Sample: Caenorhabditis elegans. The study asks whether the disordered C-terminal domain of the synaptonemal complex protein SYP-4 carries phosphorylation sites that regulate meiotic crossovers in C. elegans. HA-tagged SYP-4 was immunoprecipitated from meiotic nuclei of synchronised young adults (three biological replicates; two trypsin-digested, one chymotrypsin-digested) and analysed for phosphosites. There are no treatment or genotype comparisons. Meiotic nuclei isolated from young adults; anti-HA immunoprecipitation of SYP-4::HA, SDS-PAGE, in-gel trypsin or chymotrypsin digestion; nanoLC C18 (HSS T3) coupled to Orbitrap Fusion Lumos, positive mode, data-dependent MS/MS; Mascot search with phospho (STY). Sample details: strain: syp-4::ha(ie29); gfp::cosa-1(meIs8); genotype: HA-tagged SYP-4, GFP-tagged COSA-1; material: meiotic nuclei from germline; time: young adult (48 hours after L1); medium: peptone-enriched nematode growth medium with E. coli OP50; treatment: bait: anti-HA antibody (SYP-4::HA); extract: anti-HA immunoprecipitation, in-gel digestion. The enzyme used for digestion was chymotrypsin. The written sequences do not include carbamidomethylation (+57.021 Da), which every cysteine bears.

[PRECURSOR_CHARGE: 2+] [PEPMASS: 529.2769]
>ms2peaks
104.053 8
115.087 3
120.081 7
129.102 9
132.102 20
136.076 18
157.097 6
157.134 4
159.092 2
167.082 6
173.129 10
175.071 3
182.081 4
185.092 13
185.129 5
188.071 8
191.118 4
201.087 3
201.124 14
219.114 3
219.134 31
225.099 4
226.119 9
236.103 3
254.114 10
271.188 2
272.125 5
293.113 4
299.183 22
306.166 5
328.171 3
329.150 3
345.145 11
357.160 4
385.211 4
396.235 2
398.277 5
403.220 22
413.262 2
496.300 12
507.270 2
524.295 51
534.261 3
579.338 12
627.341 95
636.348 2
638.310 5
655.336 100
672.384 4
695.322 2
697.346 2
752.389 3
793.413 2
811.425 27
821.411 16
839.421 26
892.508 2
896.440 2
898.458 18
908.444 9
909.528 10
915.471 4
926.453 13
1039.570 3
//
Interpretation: AARPQMPSSL
Reliability: 0.99
Other possibilities: none in contention
Chemical formula: C44H76N14O14S; Explained intensity: 79%; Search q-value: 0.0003; Neutral mass: 1056.539 Da
Matched peaks:
104.05,immonium M
115.09,a2
132.10,y1
157.10,internal-PS-CO
167.08,internal-PS-H2O
175.07,internal-SS
185.09,internal-PS
201.12,y2-H2O
219.13,y2
226.12,internal-PQ
254.11,internal-PSS-H2O
271.19,a3
272.13,internal-PSS
299.18,b3
306.17,y3
328.17,b6(2+)
357.16,internal-PQM
385.21,y4-H2O
396.24,b4
403.22,y4
496.30,a5
507.27,b5-NH3
524.30,b5
534.26,y5
627.34,a6
638.31,b6-NH3
655.34,b6
752.39,b7
811.43,a8
821.41,b8-H2O
839.42,b8
898.46,a9
908.44,b9-H2O
915.47,y8
926.45,b9